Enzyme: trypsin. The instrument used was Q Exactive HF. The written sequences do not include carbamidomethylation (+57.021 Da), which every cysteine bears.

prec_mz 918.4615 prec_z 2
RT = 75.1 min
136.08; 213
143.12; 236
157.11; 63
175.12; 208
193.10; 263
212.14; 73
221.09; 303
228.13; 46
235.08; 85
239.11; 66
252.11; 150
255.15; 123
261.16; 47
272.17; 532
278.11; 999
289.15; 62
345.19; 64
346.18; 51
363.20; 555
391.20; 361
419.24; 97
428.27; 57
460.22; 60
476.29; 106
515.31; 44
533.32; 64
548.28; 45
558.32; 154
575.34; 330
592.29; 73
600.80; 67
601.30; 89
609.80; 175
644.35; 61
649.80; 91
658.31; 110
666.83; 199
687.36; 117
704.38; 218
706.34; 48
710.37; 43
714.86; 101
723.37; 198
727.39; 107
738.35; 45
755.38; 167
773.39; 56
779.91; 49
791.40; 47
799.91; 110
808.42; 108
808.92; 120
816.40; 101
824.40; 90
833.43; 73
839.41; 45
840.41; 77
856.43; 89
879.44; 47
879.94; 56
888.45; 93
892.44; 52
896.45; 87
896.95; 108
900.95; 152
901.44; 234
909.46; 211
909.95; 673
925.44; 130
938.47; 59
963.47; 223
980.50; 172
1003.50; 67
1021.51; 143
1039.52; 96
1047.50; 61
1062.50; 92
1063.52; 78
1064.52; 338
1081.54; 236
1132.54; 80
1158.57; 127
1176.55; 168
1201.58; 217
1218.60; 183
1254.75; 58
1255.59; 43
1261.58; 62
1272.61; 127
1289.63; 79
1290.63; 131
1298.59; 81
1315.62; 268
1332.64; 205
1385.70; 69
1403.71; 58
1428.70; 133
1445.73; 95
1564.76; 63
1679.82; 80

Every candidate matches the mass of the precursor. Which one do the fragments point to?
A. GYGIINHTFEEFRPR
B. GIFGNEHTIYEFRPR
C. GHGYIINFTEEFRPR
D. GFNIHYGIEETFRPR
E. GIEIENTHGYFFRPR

Candidate A. Count of matched b and y ions: 25 for A, 8 for B, 13 for C, 7 for D and 6 for E.

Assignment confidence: almost certain
Peak annotations: 175.12 (y_1 +R), 272.17 (y_2 +P), 428.27 (y_3 +R), 575.34 (y_4 +F), 704.38 (y_5 +E), 833.43 (y_6 +E), 980.50 (y_7 +F), 1081.54 (y_8 +T), 1218.60 (y_9 +H), 609.80 (y_9++), 1332.64 (y_10 +N), 666.83 (y_10++), 1445.73 (y_11 +I), 723.37 (y_11++), 779.91 (y_12++ +I), 808.42 (y_13++ +G), 221.09 (b_2 +GY), 278.11 (b_3 +G), 391.20 (b_4 +I), 755.38 (b_7 +INH), 856.43 (b_8 +T), 1003.50 (b_9 +F), 1132.54 (b_10 +E), 1261.58 (b_11 +E), 1564.76 (b_13 +FR), 157.11 (y_1-H2O), 255.15 (y_2-NH3), 558.32 (y_4-NH3), 687.36 (y_5-NH3), 816.40 (y_6-NH3), 963.47 (y_7-NH3), 1064.52 (y_8-NH3), 1201.58 (y_9-NH3), 600.80 (y_9-H2O++), 1315.62 (y_10-NH3), 658.31 (y_10-NH3++), 1428.70 (y_11-NH3), 714.86 (y_11-NH3++), 799.91 (y_13-NH3++), 601.30 (b_6-NH3), 738.35 (b_7-NH3), 839.41 (b_8-NH3), 193.10 (a_2), 363.20 (a_4), 727.39 (a_7), 909.46 (p-H2O++), 909.95 (p-NH3++), 228.13 (IN internal), 239.11 (HT internal), 252.11 (NH internal), 136.08 (imm(Y)), 808.92 (y_13++ 13C)